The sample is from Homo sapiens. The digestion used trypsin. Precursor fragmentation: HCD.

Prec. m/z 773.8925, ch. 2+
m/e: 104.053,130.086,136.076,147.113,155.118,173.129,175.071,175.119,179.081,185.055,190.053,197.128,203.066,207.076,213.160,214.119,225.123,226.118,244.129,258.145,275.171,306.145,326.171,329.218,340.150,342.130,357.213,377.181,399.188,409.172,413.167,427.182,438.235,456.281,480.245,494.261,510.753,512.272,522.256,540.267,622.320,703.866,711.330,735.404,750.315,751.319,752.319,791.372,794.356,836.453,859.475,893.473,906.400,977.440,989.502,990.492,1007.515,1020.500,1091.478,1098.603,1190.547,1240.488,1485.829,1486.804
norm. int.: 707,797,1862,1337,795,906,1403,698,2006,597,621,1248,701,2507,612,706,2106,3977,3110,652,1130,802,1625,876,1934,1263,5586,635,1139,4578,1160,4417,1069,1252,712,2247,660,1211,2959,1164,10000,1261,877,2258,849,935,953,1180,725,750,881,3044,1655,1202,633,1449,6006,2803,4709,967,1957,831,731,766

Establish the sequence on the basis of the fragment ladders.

The precursor at m/z 773.8925 with charge 2+ has a neutral mass of 1545.770 Da.

In the y series, reading runs from the C-terminus and begins at water plus a proton (19.018):
y1 147.113: +128.095 = K
y2 275.171: +128.058 = Q
y3 438.235: +163.064 = Y
y5 622.320: +184.085 = maybe P + S; order not shown
y6 735.404: +113.084 = L/I
y7 836.453: +101.049 = T
y8 893.473: +57.020 = G
y9 1007.515: +114.042 = N
Difference between MH+ and the last y ion: 539.26 = a gap that this step does not resolve

Series: b; read from: N-terminus; start: a proton (1.007):
b(n) 225.123: +224.116 = a gap that this step does not resolve
b(n) 340.150: +115.027 = D
b(n) 427.182: +87.032 = S
b(n) 540.267: +113.085 = L/I
b(n) 711.330: +171.063 = maybe G + N; order not shown

The steps fix <224.116>DSLNGTL<184.085>YQK, where a mass stands for residues that they leave open. L stands for leucine or isoleucine, which have the same mass.

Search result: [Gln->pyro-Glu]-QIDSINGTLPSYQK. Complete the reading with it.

224.116 = [Gln->pyro-Glu]-QI (calculated 224.116)
184.085 = PS (calculated 184.085)
Its calculated mass is 1545.767 Da, and the precursor gives 1545.770.

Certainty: 99%
Peak identities: y1-NH3+ 130.086 | Y immonium 136.076 | y1+ 147.113 | internal-DS-CO 175.071 | internal-DS-H2O 185.055 | a2+ 197.128 | internal-DS 203.066 | b2+ 225.123 | y2-NH3+ 258.145 | y2+ 275.171 | b3+ 340.150 | a4+ 399.188 | b4-H2O+ 409.172 | b4+ 427.182 | y3+ 438.235 | a5+ 512.272 | b5-H2O+ 522.256 | b5+ 540.267 | y5+ 622.320 | b7+ 711.330 | y6+ 735.404 | y7+ 836.453 | y8+ 893.473 | y9-H2O+ 989.502 | y9-NH3+ 990.492 | y9+ 1007.515